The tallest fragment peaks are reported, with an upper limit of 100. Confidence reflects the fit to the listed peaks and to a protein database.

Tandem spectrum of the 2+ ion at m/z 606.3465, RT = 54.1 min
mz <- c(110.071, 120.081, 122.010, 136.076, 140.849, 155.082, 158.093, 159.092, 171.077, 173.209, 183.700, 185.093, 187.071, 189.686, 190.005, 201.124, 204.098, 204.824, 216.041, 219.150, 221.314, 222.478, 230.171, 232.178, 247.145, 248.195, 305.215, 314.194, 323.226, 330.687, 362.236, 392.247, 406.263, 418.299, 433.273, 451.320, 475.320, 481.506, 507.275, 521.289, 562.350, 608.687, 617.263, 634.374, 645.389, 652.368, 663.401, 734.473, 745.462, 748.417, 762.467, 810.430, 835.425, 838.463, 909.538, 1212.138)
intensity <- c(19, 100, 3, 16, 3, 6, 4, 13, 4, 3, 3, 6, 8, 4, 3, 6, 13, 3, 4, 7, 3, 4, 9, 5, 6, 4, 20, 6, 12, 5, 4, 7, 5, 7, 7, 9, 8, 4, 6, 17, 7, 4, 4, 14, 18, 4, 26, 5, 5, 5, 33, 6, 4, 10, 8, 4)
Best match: [TMTpro]-LGSTVFVAN - 0.99
Mods: a TMTpro tag on the N-terminus | Monoisotopic mass: 1210.6882 Da | Precursor error: -8.1 ppm | Share of listed intensity explained: 51% | Backbone bonds with an ion: 7 of 8 | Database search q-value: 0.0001 | Protein's organism: Homo sapiens | Neutral mass: 1210.678 Da | Cleavage: one end was not made by the enzyme | Order taken from the database: A8-N9
Explained peaks:
m/z 204.098: y2
m/z 418.299: b1
m/z 475.320: b2
m/z 562.350: b3
m/z 663.401: b4
m/z 762.467: b5
m/z 909.538: b6
m/z 187.071: y2-NH3
m/z 645.389: b4-H2O
m/z 734.473: a5
m/z 201.124: int(TV)
m/z 219.150: int(VF-CO)
m/z 247.145: int(VF)
m/z 120.081: imm F
m/z 305.215: cleaved tag

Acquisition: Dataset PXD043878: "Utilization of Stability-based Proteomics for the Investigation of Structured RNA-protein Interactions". The sample was taken from Homo sapiens. Sample details: strain: LNCaP; material: nuclear lysate. The proteins were cleaved with trypsin. Precursors were fragmented using HCD; instrument: Orbitrap Exploris 480.